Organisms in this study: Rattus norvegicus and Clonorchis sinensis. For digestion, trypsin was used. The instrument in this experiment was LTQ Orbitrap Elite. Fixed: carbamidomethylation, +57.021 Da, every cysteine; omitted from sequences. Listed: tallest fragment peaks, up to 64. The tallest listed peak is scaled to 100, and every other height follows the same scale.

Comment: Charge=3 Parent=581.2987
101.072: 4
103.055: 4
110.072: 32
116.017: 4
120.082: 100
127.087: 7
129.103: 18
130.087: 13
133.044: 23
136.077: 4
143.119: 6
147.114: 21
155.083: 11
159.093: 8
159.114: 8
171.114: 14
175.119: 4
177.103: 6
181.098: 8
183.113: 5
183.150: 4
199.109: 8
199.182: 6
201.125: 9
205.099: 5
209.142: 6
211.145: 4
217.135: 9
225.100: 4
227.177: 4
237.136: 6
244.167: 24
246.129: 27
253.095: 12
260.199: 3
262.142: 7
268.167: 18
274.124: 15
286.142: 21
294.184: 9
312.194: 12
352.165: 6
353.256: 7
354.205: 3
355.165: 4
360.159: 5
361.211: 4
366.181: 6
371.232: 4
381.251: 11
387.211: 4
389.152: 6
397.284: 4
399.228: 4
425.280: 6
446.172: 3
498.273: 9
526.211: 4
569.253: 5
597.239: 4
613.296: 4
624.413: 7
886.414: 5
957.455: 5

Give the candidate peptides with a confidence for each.
1) LGDLCLLACLDHVDK (0.99)

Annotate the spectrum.
110.072  immonium H
129.103  y(1)-H2O
130.087  y(1)-NH3
133.044  immonium C(cam)
143.119  a(2)
147.114  y(1)
171.114  b(2)
262.142  y(2)
286.142  b(3)
352.165  int. DHV
361.211  y(3)
366.181  int. LDH
371.232  a(4)
387.211  int. LCL
389.152  int. DLC
399.228  b(4)
446.172  int. GDLC
498.273  y(4)
526.211  int. CLDH
613.296  y(5)
886.414  y(7)
957.455  y(8)

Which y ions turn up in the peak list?
y1, y2, y3, y4, y5, y7 and y8.